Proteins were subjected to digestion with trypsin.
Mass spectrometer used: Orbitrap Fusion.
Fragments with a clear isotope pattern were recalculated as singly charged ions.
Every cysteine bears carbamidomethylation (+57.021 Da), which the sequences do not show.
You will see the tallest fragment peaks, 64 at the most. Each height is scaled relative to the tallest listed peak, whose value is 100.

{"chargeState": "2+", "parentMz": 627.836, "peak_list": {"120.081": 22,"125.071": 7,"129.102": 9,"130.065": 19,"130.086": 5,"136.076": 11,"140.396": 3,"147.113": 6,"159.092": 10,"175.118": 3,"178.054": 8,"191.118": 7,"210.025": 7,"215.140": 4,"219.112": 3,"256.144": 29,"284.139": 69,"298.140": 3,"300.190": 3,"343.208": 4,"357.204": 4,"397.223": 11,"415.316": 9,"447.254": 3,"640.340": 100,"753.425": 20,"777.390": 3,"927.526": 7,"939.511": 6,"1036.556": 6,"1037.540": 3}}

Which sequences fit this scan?
FAPWLPAEPAR
Estimated confidence: 99%

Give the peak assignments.
- imm F, 120.081
- imm W, 159.092
- y1, 175.118
- a2, 191.118
- b2, 219.112
- internal PW-28, 256.144
- internal PW, 284.139
- internal PAE, 298.140
- y3, 343.208
- internal PWL, 397.223
- y6, 640.340
- y7, 753.425
- y8, 939.511
- y9, 1036.556